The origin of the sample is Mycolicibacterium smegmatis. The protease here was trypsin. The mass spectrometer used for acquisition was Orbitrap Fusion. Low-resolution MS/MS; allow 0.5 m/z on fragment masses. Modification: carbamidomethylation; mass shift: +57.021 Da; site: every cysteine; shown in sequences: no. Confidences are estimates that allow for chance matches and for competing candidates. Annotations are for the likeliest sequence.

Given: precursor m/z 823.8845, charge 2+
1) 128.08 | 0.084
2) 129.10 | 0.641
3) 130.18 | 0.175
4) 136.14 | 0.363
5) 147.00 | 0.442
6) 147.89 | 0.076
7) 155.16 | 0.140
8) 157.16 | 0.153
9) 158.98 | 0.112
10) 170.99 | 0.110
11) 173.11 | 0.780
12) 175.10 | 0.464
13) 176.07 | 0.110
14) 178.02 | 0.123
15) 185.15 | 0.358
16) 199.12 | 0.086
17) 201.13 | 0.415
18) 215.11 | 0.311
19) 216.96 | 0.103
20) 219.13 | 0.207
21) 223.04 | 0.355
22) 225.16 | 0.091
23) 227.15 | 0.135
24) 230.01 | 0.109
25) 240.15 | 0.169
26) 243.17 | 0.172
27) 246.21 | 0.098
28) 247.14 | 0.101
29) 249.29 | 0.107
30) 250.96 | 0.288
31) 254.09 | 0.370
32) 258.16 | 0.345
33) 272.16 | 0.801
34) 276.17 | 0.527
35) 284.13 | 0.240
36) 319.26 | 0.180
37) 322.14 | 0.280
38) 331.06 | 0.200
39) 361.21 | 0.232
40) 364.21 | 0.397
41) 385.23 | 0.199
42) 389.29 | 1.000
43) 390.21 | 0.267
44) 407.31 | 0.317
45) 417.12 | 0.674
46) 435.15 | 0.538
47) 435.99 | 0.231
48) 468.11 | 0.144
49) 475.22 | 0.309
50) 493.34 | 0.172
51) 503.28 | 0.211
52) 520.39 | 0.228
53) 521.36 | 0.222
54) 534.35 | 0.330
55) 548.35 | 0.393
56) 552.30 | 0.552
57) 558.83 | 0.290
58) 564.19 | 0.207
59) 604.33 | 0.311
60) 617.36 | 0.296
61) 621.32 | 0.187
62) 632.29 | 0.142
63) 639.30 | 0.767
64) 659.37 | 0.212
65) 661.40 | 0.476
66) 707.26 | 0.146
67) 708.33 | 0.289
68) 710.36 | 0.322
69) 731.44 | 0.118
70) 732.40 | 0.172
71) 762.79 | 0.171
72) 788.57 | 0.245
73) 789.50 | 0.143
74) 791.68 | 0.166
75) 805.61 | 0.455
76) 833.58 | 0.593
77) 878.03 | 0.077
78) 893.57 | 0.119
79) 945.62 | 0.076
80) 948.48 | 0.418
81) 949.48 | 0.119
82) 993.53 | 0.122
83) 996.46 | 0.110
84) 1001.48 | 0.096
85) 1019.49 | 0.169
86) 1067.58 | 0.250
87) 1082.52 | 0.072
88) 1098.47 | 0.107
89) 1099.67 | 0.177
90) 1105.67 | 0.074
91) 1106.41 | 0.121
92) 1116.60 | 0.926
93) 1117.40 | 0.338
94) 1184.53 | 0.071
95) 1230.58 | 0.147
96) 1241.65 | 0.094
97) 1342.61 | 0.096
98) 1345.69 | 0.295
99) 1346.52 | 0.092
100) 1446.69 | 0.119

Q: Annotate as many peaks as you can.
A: 175.10 [y1+ +R] | 475.22 [y5+] | 604.33 [y6+ +E] | 661.40 [y7+ +G] | 732.40 [y8+ +A] | 833.58 [y9+ +T] | 948.48 [y10+ +D] | 1019.49 [y11+ +A] | 1116.60 [y12+ +P] | 558.83 [y12++] | 1230.58 [y13+ +N] | 1345.69 [y14+ +D] | 1446.69 [y15+ +T] | 201.13 [b2+ +TV] | 157.16 [y1-H2O+] | 1001.48 [y11-H2O+] | 284.13 [b3-H2O+] | 173.11 [a2+] | 503.28 [a5+] | 417.12 [b4+ or y9++] | 949.48 [y10+ iso1] | 1117.40 [y12+ iso1] | 1346.52 [y14+ iso1]

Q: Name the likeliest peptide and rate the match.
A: TVTDNPADTAGEATAGR
Confidence: 0.99
Also possible: none found